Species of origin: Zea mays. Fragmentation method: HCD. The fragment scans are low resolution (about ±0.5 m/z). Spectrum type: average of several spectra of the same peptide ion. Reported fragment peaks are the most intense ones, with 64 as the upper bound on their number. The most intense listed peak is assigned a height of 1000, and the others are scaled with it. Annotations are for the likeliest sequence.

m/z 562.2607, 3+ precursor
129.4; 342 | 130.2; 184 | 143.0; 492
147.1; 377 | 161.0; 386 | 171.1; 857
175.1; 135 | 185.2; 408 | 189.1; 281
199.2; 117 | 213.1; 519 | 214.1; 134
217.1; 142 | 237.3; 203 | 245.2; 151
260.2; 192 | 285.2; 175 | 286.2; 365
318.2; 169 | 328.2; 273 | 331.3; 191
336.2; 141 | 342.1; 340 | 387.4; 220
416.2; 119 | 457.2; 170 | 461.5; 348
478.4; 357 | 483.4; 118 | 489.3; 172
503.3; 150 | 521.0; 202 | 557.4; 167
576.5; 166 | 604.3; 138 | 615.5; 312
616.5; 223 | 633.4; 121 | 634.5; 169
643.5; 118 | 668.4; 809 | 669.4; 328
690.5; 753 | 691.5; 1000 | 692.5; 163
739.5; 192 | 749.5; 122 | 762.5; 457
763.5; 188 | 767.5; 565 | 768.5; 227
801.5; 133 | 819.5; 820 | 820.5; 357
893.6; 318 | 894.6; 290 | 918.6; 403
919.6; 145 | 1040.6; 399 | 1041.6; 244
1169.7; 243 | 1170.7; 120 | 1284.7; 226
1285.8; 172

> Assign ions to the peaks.
y1 +K at 147.1, y2 +L at 260.2, y3 +A at 331.3, y4 +F at 478.4, y5 +H at 615.5, y6 +F at 762.5, y7 +M at 893.6, y8 +F at 1040.6, y8^2 at 521.0, y9 +E at 1169.7, y10 +D at 1284.7, y11^2 +P at 691.5, y11^3 at 461.5, b2 +ST at 189.1, b10^2 at 604.3, y9-H2O^2 at 576.5, b3-H2O at 286.2, a2 at 161.0, y6+i at 763.5, y8+i at 1041.6, y9+i at 1170.7, y10+i at 1285.8

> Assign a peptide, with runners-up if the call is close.
STDPDEFMFHFALK (secure)

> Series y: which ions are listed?
y1, y2, y3, y4, y5, y6, y7, y8, y9, y10 and y11.